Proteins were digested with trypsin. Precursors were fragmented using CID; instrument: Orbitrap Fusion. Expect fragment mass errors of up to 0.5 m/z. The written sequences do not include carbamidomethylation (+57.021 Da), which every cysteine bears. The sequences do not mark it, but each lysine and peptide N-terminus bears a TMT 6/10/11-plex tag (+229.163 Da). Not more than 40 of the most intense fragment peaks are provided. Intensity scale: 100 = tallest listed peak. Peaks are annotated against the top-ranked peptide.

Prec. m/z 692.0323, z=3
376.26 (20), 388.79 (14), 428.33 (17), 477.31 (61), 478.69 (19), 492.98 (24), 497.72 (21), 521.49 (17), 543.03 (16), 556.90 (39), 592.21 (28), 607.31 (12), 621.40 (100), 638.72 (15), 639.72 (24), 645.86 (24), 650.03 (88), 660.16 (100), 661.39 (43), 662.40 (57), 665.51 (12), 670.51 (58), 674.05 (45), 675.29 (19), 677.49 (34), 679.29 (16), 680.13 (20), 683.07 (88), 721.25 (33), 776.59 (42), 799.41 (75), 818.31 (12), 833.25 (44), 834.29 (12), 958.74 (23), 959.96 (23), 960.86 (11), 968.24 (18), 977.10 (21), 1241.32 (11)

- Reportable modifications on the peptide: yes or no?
  No, there is none to report.

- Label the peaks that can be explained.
  y(1) +K = 376.26, y(2) +T = 477.31, y(3) +D = 592.21, y(4) +S = 679.29, y(5) +P = 776.59, y(5)(2+) = 388.79, y(6) +G = 833.25, b(6)(2+) = 428.33, b(7)(2+) +E = 492.98, b(8)(2+) +G = 521.49, b(9)(2+) +A = 556.90, b(10)(2+) +E = 621.40, b(11)(2+) +G = 650.03, b(14)(2+) +PSD = 799.41, y(6)+i = 834.29

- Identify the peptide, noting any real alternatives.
  TRAPAEEGAEGPSDTK
Confidence: 0.99

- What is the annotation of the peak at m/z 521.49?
  The signal at m/z 521.49 is annotated b(8)(2+): the first 8 residues (TRAPAEEG), charge 2+.

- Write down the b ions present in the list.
  b6, b7, b8, b9, b10, b11 and b14.

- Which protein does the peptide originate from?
  Zinc finger protein 516 (ZNF516, Q92618), residues 365 to 380.